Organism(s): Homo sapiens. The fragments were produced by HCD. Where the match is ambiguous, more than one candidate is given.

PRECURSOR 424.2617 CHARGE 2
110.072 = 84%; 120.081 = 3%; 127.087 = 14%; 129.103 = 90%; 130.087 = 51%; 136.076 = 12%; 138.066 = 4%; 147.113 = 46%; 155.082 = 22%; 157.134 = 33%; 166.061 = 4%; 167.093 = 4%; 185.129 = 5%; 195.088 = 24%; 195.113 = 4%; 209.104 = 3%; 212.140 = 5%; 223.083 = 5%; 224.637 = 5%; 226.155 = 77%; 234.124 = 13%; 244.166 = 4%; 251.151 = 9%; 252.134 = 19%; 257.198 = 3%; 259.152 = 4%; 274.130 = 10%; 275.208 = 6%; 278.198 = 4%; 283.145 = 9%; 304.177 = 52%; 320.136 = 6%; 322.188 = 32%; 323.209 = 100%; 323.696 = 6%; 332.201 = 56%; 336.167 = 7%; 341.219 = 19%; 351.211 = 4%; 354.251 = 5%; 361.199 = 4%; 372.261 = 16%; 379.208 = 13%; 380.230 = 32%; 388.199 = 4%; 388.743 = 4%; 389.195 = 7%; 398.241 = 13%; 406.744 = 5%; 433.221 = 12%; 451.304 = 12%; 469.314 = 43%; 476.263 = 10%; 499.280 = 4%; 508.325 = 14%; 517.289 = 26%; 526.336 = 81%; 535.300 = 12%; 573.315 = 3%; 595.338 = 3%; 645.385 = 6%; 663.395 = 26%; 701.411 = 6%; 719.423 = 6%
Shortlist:
1) ALHGPPKK (99%)
Chemical formula: C39H66N12O9 | Calculated mass: 846.5076 Da | Matched intensity: 81% | Bonds covered: 7 of 7 | Observed mass: 846.509 Da | Residues the ladder does not order: none
Assignments: 110.072 is immonium H, 127.087 is GP-CO internal, 129.103 is y1-H2O, 130.087 is y1-NH3, 147.113 is y1, 155.082 is GP internal, 157.134 is a2, 167.093 is HG-CO internal, 185.129 is b2, 195.088 is HG internal, 195.113 is PP internal, 226.155 is PK internal, 251.151 is LH internal, 252.134 is GPP internal, 257.198 is y2-H2O, 275.208 is y2, 304.177 is b3-H2O, 322.188 is b3, 323.209 is PPK internal, 332.201 is y6++, 351.211 is b7++, 354.251 is y3-H2O, 361.199 is b4-H2O, 372.261 is y3, 379.208 is b4, 380.230 is y7-NH3++, 388.743 is y7++, 389.195 is HGPP internal, 451.304 is y4-H2O, 469.314 is y4, 476.263 is b5, 526.336 is y5, 573.315 is b6, 663.395 is y6, 701.411 is b7